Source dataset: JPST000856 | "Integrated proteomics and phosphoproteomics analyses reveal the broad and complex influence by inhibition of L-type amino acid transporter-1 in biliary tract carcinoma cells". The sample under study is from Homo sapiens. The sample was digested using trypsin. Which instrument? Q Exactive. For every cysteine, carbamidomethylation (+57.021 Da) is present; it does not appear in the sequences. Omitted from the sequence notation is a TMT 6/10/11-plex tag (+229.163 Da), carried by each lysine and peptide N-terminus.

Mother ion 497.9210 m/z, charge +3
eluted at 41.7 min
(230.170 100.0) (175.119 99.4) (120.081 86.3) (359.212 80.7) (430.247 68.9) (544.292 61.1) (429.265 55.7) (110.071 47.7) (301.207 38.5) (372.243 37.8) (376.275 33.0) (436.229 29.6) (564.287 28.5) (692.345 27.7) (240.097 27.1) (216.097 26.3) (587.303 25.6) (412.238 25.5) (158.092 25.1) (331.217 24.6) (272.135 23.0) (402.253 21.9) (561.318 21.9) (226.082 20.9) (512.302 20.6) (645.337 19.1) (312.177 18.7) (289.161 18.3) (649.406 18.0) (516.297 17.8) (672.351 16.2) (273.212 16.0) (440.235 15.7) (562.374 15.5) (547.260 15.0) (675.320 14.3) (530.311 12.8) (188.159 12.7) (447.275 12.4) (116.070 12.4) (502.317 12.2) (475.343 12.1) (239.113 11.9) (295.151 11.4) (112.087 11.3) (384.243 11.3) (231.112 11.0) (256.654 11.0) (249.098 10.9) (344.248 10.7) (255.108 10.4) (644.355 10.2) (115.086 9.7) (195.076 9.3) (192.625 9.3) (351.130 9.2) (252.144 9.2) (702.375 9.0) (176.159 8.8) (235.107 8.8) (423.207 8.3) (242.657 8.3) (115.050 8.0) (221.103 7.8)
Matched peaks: 175.119 y(1), 289.161 y(2), 436.229 y(3), 564.287 y(4), 692.345 y(5), 359.212 b(1), 430.247 b(2), 544.292 b(3), 672.351 b(4), 158.092 y(1)-NH3, 272.135 y(2)-NH3, 547.260 y(4)-NH3, 675.320 y(5)-NH3, 412.238 b(2)-H2O, 331.217 a(1), 402.253 a(2), 516.297 a(3), 644.355 a(4), 112.087 R-NH3 immonium, 120.081 F immonium, 230.170 tag ion
Sequence: EANQQQQFNR, 99%
Mods: only the fixed ones | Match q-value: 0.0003 | Precursor neutral mass: 1490.741 Da
Apparently also in the isolation window: AAGTDGSDFQHR, charge 3, m/z 497.58; its peaks: 312.177 y(2), 372.243 b(2), 429.265 b(3), 440.235 y(3), 530.311 b(4), 587.303 y(4), 645.337 b(5)